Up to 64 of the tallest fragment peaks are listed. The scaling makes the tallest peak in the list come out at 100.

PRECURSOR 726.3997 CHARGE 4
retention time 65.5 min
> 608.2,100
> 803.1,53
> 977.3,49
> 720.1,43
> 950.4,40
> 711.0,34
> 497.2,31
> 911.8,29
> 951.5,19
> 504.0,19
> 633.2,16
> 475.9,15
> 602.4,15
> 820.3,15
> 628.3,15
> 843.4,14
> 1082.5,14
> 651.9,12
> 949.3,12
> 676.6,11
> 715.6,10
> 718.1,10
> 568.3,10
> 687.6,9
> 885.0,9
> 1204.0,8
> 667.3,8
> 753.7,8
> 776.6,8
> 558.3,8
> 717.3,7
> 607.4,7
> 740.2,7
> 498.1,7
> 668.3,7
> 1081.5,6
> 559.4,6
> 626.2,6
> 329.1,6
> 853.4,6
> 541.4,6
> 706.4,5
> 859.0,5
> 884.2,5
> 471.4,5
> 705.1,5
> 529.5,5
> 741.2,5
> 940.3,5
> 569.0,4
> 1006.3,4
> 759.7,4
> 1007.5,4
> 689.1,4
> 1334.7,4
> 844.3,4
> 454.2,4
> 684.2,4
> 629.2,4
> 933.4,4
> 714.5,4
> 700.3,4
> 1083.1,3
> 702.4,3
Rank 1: [TMT6plex]-SIVVTNYEESIK[TMT6plex]MPINEPAPGR (confidence 99%)
Mods: a TMT 6/10/11-plex tag on the N-terminus and a TMT 6/10/11-plex tag on K12; Elemental formula: C123[13C]8H214N30[15N]2O39S; Precursor mass error: +0.7 ppm; Bonds covered: 15 of 21; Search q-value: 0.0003; Protein match: 4-hydroxyphenylpyruvate dioxygenase (Hpd, P49429); Location: 226-247; Species: Mus musculus; Neutral mass: 2901.570 Da; Order not fixed by the main ion series: S1-V3, T5-N6, P18-A19, P20-R22
Fragment matches: y3 (329.1), y5 (497.2), y6 (626.2), y7 (740.2), y8 (853.4), y9 (950.4), y9^2 (475.9), y10 (1081.5), y11^2 (720.1), y12^2 (776.6), y13^2 (820.3), y15^2 (949.3), y16^3 (687.6), b3 (529.5), b4 (628.3), b6 (843.4), b7 (1006.3), b7^2 (504.0), b8^2 (568.3), b10^2 (676.6), b12^2 (911.8), b13^2 (977.3), b15^2 (1082.5), b17^2 (1204.0), y9-NH3 (933.4), y11-H2O^2 (711.0), b10-NH3 (1334.7), y6-H2O or b12^3 (608.2), y5 13C (498.1), b4 13C (629.2), b6 13C (844.3), y9 13C (951.5)

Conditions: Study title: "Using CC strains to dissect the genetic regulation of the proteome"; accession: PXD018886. The sample was taken from Mus musculus. Liver lysed in urea/EPPS, reduced, alkylated, Lys-C/trypsin digested, TMT11plex labelled with pooled reference channel, basic pH reversed-phase fractionation (12 of 24 fractions), nanoLC on Accucore C18, Orbitrap Fusion Lumos SPS-MS3. Recorded for this sample: material: liver; strain: Collaborative Cross inbred strains (mixed); mixed: 10 Collaborative Cross mice of both sexes plus pooled reference channel. Protein digestion was performed with trypsin. Fragmentation was carried out by CID, with Orbitrap Fusion Lumos as the instrument. MS2 resolution: low (0.5 m/z tolerance).